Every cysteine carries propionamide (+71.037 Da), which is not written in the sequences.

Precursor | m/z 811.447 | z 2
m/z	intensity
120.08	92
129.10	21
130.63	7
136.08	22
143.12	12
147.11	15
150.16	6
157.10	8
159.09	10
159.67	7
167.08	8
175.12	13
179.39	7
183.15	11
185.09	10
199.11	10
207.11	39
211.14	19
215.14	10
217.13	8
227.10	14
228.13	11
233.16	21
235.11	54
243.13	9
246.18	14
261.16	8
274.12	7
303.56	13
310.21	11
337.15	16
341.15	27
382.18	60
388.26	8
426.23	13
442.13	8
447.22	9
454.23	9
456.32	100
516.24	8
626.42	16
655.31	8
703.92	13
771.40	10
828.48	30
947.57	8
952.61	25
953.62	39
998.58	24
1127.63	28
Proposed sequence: SFFIEGISDGIPLVK
Est. probability: 0.99
Not ruled out: none found
Intensity explained: 61% | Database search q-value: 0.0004 | From protein: Neurobeachin like 1 (NBEAL1, G3N3Y1) | Species: Bos taurus
Annotated peaks: [(120.08, "immonium F"), (129.10, "y1-H2O"), (147.11, "y1"), (183.15, "internal IP-CO"), (207.11, "a2"), (211.14, "internal IP"), (215.14, "internal IE-CO"), (233.16, "internal FI-CO"), (235.11, "b2"), (243.13, "internal IE"), (246.18, "y2"), (261.16, "internal FI"), (310.21, "internal PLV"), (382.18, "b3"), (456.32, "y4"), (626.42, "y6"), (828.48, "y8"), (998.58, "y10"), (1127.63, "y11")]

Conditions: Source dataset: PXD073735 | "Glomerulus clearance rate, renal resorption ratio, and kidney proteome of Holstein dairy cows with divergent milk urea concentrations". Organism of origin: Bos taurus. Sample conditions: strain: German Holstein; material: kidney cortex and medulla; medium: total mixed ration, 15% crude protein. Peptides were generated by digestion with trypsin. Note that the instrument was Q Exactive HF.